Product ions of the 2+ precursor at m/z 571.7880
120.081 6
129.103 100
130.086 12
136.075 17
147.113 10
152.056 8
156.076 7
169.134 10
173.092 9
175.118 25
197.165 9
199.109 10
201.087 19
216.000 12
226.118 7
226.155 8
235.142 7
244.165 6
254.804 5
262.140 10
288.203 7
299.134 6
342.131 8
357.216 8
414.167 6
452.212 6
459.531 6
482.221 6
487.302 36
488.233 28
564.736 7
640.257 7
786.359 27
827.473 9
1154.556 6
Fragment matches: y1+ +K = 147.113; y2+ +D = 262.140; y4+ +PE = 488.233; y7+ +PSN = 786.359; b3+ +KLD = 357.216; y1-H2O+ = 129.103; y1-NH3+ = 130.086; int. PSN = 299.134; int. PED = 342.131; int. PSNPED = 640.257
Sequence: KLDPSNPEDK (strong, 90%)
Modifications: none | Elemental formula: C48H79N13O19 | Calculated monoisotopic mass: 1141.5615 Da | Intensity explained: 46% | Bond coverage: 4 of 9 | Stretches of unproven order: K1-D3, P4-N6, P7-E8

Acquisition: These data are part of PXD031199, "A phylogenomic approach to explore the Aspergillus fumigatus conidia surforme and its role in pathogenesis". Recorded for this sample: material: conidial surface peptides (trypsin shaving); medium: potato dextrose agar. For digestion, trypsin was used. The spectra were recorded on Q Exactive HF.